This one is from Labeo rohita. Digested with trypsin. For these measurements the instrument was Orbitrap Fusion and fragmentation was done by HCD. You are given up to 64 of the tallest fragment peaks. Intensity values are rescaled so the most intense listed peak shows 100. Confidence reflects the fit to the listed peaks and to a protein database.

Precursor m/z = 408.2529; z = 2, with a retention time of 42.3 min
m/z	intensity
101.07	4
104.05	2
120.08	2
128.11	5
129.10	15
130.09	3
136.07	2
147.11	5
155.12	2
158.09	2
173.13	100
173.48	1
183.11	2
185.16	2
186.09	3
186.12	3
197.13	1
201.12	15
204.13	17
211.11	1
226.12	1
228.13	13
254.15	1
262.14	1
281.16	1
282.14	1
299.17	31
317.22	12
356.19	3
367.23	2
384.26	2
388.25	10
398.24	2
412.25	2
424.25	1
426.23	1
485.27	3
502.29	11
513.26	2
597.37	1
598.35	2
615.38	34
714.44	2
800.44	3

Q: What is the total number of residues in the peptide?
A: A total of 8 residues.

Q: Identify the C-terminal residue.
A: Lysine (K)

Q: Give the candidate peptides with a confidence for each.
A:
1. TVLNALGK: near certain, 99%

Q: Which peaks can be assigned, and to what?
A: [(147.11, "y(1)"), (204.13, "y(2)"), (317.22, "y(3)"), (388.25, "y(4)"), (502.29, "y(5)"), (615.38, "y(6)"), (714.44, "y(7)"), (201.12, "b(2)"), (129.10, "y(1)-H2O"), (130.09, "y(1)-NH3"), (186.12, "y(2)-H2O"), (485.27, "y(5)-NH3"), (598.35, "y(6)-NH3"), (183.11, "b(2)-H2O"), (173.13, "a(2)"), (158.09, "internal NA-CO"), (186.09, "internal NA"), (228.13, "internal LN"), (299.17, "internal LNA"), (356.19, "internal NALG"), (398.24, "internal VLNA"), (412.25, "internal LNAL")]

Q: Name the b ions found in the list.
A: b2.

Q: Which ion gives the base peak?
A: Assignment for m/z 173.13: a(2), i.e. the first 2 residues (TV), charge 1+, minus CO.